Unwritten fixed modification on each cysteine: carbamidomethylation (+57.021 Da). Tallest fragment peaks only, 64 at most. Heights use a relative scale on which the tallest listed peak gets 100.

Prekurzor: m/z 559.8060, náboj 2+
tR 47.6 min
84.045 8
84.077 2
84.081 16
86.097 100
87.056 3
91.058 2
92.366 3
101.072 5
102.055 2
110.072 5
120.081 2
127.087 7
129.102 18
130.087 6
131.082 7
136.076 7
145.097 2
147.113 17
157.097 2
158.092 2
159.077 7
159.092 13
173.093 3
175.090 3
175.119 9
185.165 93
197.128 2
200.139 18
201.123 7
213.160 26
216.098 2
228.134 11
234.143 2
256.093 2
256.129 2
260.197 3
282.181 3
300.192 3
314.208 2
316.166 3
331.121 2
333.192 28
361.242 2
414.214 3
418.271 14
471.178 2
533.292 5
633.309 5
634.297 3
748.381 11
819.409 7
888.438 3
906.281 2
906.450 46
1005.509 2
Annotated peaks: 147.113 (y_1 +K), 260.197 (y_2 +I), 361.242 (y_3 +T), 418.271 (y_4 +G), 533.292 (y_5 +D), 748.381 (y_7 +SQ), 819.409 (y_8 +A), 906.450 (y_9 +S), 1005.509 (y_10 +V), 213.160 (b_2 +LV), 300.192 (b_3 +S), 129.102 (y_1-H2O), 130.087 (y_1-NH3), 888.438 (y_9-H2O), 282.181 (b_3-H2O), 185.165 (a_2), 131.082 (SA-CO internal), 159.077 (SA internal), 216.098 (SQ internal), 84.045 (Q-NH3 immonium), 84.081 (K-NH3 immonium), 86.097 (L/I immonium), 101.072 (Q immonium)
Call: LVSASQDGTIK
Reliability: firm
Chemical formula: C47H83N13O18; Monoisotopic mass: 1117.5979 Da; Precursor error: -0.4 ppm; Explained intensity: 71%; Cleavages seen: 9 of 10; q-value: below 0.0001

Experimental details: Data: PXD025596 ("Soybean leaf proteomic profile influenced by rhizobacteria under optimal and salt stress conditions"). Organism of origin: Glycine max. Sample conditions: material: leaf; setting: growth chamber, vermiculite; time: 28 days after planting. The sample was digested using trypsin. The mass spectrometer was Q Exactive HF.